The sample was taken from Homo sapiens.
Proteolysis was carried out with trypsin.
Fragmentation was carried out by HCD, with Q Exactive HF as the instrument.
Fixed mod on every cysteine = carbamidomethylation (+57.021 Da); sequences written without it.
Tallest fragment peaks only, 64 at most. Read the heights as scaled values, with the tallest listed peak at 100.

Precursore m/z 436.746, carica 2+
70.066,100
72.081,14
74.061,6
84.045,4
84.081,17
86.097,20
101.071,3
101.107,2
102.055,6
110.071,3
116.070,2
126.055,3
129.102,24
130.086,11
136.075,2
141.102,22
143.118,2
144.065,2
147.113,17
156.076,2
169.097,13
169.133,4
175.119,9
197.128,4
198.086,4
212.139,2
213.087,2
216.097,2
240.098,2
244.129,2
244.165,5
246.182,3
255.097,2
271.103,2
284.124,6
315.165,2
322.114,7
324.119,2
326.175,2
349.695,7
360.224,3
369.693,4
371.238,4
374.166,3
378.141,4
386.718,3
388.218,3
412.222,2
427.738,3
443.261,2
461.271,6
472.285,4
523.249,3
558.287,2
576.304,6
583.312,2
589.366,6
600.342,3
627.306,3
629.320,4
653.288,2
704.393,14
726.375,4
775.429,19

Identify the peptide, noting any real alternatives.
PADKTNVK
ID confidence: 0.99

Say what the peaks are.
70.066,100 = P immonium
72.081,14 = V immonium
74.061,6 = T immonium
84.045,4 = unassigned
84.081,17 = K-NH3 immonium
86.097,20 = unassigned
101.071,3 = unassigned
101.107,2 = K immonium
102.055,6 = unassigned
110.071,3 = unassigned
116.070,2 = unassigned
126.055,3 = unassigned
129.102,24 = y1-H2O+
130.086,11 = y1-NH3+
136.075,2 = unassigned
141.102,22 = a2+
143.118,2 = unassigned
144.065,2 = unassigned
147.113,17 = y1+
156.076,2 = unassigned
169.097,13 = b2+
169.133,4 = unassigned
175.119,9 = unassigned
197.128,4 = unassigned
198.086,4 = TN-H2O internal
212.139,2 = unassigned
213.087,2 = unassigned
216.097,2 = TN internal
240.098,2 = unassigned
244.129,2 = DK internal
244.165,5 = unassigned
246.182,3 = y2+
255.097,2 = unassigned
271.103,2 = unassigned
284.124,6 = b3+
315.165,2 = ADK internal
322.114,7 = unassigned
324.119,2 = unassigned
326.175,2 = unassigned
349.695,7 = unassigned
360.224,3 = y3+
369.693,4 = unassigned
371.238,4 = unassigned
374.166,3 = unassigned
378.141,4 = unassigned
386.718,3 = unassigned
388.218,3 = y7++
412.222,2 = b4+
427.738,3 = parent-H2O++
443.261,2 = y4-H2O+
461.271,6 = y4+
472.285,4 = unassigned
523.249,3 = unassigned
558.287,2 = unassigned
576.304,6 = unassigned
583.312,2 = unassigned
589.366,6 = y5+
600.342,3 = unassigned
627.306,3 = b6+
629.320,4 = unassigned
653.288,2 = unassigned
704.393,14 = y6+
726.375,4 = b7+
775.429,19 = y7+

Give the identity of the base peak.
At m/z 70.066: P immonium, corresponding to the immonium ion of proline.

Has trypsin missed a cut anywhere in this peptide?
Yes; the enzyme missed 1, after K4.